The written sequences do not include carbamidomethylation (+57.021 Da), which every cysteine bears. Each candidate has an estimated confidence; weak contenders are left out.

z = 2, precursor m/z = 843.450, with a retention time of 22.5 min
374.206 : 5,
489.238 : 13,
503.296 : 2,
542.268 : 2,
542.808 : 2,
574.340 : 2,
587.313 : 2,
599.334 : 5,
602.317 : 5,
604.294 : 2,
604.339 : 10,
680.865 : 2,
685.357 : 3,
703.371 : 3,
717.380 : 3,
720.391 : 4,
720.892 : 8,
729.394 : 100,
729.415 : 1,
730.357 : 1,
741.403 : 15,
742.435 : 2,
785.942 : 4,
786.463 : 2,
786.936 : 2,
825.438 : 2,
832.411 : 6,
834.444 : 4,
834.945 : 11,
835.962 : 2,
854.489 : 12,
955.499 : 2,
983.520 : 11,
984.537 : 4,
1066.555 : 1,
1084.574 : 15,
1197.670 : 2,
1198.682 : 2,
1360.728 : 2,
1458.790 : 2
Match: DIPYLTELHTNTIR
Estimated probability: 99%
Runners-up: none
Chemical formula: C75H120N20O24
Theoretical neutral mass: 1684.8784 Da
Cleavages seen: 10 of 13
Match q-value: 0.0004
Order taken from the database: N11-R14
Explained peaks: 503.296 = y4+, 604.339 = y5+ +T, 741.403 = y6+ +H, 854.489 = y7+ +L, 983.520 = y8+ +E, 1084.574 = y9+ +T, 1197.670 = y10+ +L, 599.334 = y10++, 1360.728 = y11+ +Y, 680.865 = y11++, 729.394 = y12++ +P, 785.942 = y13++ +I, 489.238 = b4+, 602.317 = b5+ +L, 703.371 = b6+ +T, 832.411 = b7+ +E, 587.313 = y5-NH3+, 1066.555 = y9-H2O+, 720.391 = y12-H2O++, 720.892 = y12-NH3++, 685.357 = b6-H2O+, 834.444 = parent-H2O++, 834.945 = parent-NH3++, 374.206 = internal IPY, 717.380 = internal PYLTEL, 1198.682 = y10+ isotope

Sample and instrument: The study covers Pichia kudriavzevii and Pichia kluyveri. The protease here was trypsin. Source instrument: timsTOF Pro.